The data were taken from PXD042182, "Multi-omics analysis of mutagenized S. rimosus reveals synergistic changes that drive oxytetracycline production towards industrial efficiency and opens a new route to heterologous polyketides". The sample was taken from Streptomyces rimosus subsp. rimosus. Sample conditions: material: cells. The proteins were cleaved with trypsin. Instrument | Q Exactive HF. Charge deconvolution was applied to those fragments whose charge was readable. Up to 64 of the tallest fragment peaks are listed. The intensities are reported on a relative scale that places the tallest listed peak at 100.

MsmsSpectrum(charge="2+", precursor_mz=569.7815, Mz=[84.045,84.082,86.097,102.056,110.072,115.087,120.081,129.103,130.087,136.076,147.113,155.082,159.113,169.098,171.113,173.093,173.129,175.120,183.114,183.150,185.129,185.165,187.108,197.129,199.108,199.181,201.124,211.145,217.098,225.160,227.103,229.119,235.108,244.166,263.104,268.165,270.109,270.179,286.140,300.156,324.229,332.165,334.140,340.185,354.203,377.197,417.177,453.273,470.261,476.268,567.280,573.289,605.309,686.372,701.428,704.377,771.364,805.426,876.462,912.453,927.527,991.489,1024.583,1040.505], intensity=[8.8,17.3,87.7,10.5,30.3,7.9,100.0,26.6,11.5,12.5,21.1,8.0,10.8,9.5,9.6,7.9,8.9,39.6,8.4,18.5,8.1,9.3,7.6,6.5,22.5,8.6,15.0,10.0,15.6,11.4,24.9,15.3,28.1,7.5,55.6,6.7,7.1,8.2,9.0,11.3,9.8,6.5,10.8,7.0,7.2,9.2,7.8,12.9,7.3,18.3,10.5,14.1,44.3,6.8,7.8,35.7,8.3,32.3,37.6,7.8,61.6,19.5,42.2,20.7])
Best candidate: FDATVEVAMR, 99%
Calculated mass: 1137.5488 Da
Error: -0.3 ppm
Cleavages seen: 8 of 9
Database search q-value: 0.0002
Organism: Streptomyces rimosus
Stretches of unproven order: A8-M9
Identified fragments: {"84.045": "imm(E-H2O)", "102.056": "imm(E)", "120.081": "imm(F)", "175.120": "y1", "235.108": "a2", "263.104": "b2", "300.156": "int(EVA)", "334.140": "b3", "377.197": "y3", "417.177": "b4-H2O", "476.268": "y4", "605.309": "y5", "686.372": "y6-H2O", "704.377": "y6", "805.426": "y7", "876.462": "y8", "991.489": "y9"}